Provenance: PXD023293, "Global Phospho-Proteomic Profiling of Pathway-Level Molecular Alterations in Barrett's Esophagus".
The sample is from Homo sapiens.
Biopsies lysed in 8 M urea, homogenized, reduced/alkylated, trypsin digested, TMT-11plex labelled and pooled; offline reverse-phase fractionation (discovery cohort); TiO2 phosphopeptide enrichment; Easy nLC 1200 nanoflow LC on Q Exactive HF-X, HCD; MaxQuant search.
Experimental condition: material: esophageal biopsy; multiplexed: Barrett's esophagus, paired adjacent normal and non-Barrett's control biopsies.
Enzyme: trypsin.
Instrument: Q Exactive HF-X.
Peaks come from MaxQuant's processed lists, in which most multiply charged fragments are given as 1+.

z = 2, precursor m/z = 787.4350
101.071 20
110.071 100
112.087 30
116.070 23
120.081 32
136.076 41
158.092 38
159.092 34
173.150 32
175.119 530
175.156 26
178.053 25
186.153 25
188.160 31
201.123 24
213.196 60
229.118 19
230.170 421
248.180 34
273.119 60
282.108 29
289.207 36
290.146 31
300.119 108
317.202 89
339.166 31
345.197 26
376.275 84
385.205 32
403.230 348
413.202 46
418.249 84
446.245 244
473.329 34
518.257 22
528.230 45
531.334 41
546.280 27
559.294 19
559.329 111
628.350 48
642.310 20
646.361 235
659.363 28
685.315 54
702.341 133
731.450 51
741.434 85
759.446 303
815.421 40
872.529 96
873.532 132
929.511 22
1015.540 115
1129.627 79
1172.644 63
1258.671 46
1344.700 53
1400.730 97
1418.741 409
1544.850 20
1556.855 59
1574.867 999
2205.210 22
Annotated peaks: 175.12 = y1, 290.15 = y2, 403.23 = y3, 518.26 = y4, 702.34 = y6, 815.42 = y7, 1015.54 = y9, 317.20 = b1, 446.25 = b2, 559.33 = b3, 646.36 = b4, 759.45 = b5, 872.53 = b6, 158.09 = y1-NH3, 273.12 = y2-NH3, 685.32 = y6-NH3, 628.35 = b4-H2O, 741.43 = b5-H2O, 289.21 = a1, 418.25 = a2, 531.33 = a3, 731.45 = a5, 201.12 = int(IS), 229.12 = int(DI), 282.11 = int(PSD-H2O), 300.12 = int(PSD), 413.20 = int(LPSD), 528.23 = int(PSDID), 112.09 = imm(R-NH3), 230.17 = cleaved tag
Putative IDs:
  [TMT6plex]-SEISLLPSDIDR: 99%
Modifications: a TMT 6/10/11-plex tag on the N-terminus; Calculated monoisotopic mass: 1572.8562 Da; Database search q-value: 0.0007; From protein: Glycerol-3-phosphate dehydrogenase, mitochondrial (GPD2, P43304); Location: 616-627; Protein's organism: Homo sapiens; Residues the ladder does not order: P7-S8